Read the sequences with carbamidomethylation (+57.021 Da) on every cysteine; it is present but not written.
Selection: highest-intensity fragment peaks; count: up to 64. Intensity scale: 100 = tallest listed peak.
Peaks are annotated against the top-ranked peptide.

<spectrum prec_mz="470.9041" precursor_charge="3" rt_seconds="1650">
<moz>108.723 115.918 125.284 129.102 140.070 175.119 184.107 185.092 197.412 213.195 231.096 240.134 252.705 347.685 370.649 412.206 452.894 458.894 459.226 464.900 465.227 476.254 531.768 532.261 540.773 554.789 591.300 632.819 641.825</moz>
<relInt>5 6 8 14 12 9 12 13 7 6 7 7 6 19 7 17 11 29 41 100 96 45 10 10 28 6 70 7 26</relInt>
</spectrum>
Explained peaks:
- y1, 175.119
- y5++, 347.685
- y6++, 412.206
- y7++, 476.254
- y8++, 540.773
- y9++, 591.300
- y10++, 641.825
- y8-H2O++, 531.768
- y8-NH3++, 532.261
- y10-H2O++, 632.819
- precursor-H2O+++, 464.900
- precursor-NH3+++, 465.227
- internal TE, 231.096
Ranked matches: {"QTTEKEAERYR": "99%"}
Chemical formula: C58H95N19O22
Precursor error: +0.4 ppm
Explained intensity: 70%
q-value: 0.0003
Precursor neutral mass: 1409.690 Da

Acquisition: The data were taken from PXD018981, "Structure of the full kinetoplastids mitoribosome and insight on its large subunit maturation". Species in the dataset: Leishmania tarentolae and Trypanosoma cruzi cruzi. The enzyme used for digestion was trypsin. Instrument: Q Exactive.